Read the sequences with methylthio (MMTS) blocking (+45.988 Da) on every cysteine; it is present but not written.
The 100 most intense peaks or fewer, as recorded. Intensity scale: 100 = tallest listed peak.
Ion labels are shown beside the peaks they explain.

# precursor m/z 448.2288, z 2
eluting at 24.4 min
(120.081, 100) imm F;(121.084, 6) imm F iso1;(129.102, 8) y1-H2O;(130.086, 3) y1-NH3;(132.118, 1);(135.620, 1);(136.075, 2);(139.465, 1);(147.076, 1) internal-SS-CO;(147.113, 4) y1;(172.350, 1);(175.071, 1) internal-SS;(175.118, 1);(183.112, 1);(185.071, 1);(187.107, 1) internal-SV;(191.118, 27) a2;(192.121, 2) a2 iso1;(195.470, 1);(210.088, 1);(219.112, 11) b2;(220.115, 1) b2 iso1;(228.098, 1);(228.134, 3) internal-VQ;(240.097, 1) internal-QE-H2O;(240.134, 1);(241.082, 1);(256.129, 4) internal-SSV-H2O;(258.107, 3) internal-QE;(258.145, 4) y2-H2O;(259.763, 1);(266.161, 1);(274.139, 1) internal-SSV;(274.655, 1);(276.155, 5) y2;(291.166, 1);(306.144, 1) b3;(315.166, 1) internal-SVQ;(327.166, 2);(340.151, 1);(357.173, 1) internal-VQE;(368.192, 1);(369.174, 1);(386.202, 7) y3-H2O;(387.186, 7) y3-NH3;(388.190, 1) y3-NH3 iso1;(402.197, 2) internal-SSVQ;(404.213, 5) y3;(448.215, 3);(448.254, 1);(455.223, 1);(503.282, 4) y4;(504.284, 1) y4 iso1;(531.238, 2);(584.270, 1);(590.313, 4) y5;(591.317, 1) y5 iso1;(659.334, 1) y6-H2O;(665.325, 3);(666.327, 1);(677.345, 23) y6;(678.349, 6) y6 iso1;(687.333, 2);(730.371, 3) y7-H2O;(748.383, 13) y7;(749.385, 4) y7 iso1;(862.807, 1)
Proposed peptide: FASSVQEK
Certainty: firm
Mods: none | Theoretical neutral mass: 894.4447 Da | Matched intensity: 89% | Bonds covered: 7 of 7

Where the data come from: Organism(s): Marchantia polymorpha. Proteolysis was carried out with trypsin. These are HCD spectra acquired on Orbitrap Exploris 480.